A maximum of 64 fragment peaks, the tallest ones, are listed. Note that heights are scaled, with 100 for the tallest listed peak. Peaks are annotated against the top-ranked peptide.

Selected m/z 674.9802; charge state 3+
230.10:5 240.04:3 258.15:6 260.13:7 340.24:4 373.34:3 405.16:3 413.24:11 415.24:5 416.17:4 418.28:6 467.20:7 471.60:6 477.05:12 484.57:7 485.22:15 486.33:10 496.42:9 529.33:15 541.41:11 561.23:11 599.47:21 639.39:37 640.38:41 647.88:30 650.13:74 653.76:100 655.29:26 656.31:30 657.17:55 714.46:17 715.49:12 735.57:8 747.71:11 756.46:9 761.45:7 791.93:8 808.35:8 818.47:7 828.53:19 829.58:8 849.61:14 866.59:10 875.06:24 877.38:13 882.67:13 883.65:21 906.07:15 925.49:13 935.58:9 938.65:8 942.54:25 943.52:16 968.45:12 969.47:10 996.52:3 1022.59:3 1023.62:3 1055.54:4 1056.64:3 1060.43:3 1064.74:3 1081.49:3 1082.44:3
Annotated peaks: 260.13 [y2 +LK]; 373.34 [y3 +I]; 599.47 [y5 +PE]; 714.46 [y6 +D]; 828.53 [y7 +N]; 942.54 [y8 +N]; 1055.54 [y9 +L]; 883.65 [y14^2]; 258.15 [b2 +[+57.0215]-SI]; 418.28 [b3 +C[+57.0215]]; 808.35 [b6 +FEN]; 968.45 [b7 +C[+57.0215]]; 1081.49 [b8 +L]; 541.41 [b8^2]; 655.29 [b10^2 +NN]; 761.45 [b12^2 +DP]; 882.67 [b14^2 +EI]; 925.49 [y8-NH3]; 829.58 [y7 M+1]; 943.52 [y8 M+1]; 1056.64 [y9 M+1]
Candidate sequences:
1. [+57.0215]-SIC[+57.0215]FENC[+57.0215]LNNDPEILK (likely)
Observed mass: 2021.919 Da

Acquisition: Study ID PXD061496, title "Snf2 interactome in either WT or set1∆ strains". The sample originates from Saccharomyces cerevisiae. Conditions of this sample: material: Snf2-GFP affinity purification; extract: GFP nanobody pull-down, in-gel trypsin digest. Proteolysis was carried out with trypsin. MS used: Orbitrap Fusion. The fragment scans are low resolution (about ±0.5 m/z).